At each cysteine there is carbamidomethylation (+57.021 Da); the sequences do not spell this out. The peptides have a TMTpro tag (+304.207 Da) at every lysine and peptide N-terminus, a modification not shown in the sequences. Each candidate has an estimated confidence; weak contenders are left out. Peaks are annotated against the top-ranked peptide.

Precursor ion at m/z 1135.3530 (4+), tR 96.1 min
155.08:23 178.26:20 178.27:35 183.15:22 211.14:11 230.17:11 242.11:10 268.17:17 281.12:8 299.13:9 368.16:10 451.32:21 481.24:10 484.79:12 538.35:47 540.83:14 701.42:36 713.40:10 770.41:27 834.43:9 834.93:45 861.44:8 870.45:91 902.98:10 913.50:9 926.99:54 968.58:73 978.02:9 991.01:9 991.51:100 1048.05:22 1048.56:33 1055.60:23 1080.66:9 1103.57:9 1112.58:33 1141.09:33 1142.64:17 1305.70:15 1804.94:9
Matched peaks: 451.32 [y1], 538.35 [y2], 701.42 [y3], 968.58 [y6], 484.79 [y6^2], 1055.60 [y7], 1142.64 [y8], 1305.70 [y9], 1080.66 [b4], 540.83 [b4^2], 770.41 [b8^2], 834.93 [b9^2], 870.45 [b10^2], 926.99 [b11^2], 991.51 [b12^2], 1048.05 [b13^2], 1112.58 [b14^2], 1141.09 [b15^2], 861.44 [b10-H2O^2], 1103.57 [b14-H2O^2], 155.08 [internal-GP], 183.15 [internal-PL-CO], 211.14 [internal-PL], 242.11 [internal-PGS], 268.17 [internal-GPL], 299.13 [internal-PGSG], 1048.56 [b13^2 isotope]
Sequence: KLDDQSEDEALELEGPLIMPGSGSIYSSPGLYSK [high, 90%]
Theoretical neutral mass: 4537.3607 Da
Error: +4.9 ppm
Cleavages seen: 16 of 33
Source protein: Fermitin family homolog 2 (Fermt2, Q8CIB5)
Protein positions: 154-187
Organism: Mus musculus

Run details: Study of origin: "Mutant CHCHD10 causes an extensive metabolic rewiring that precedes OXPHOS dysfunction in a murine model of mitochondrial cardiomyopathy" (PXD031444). The sample material stems from Mus musculus. Conditions of this sample: material: heart. Proteolysis: trypsin. Spectra were recorded on Orbitrap Fusion Lumos using HCD fragmentation.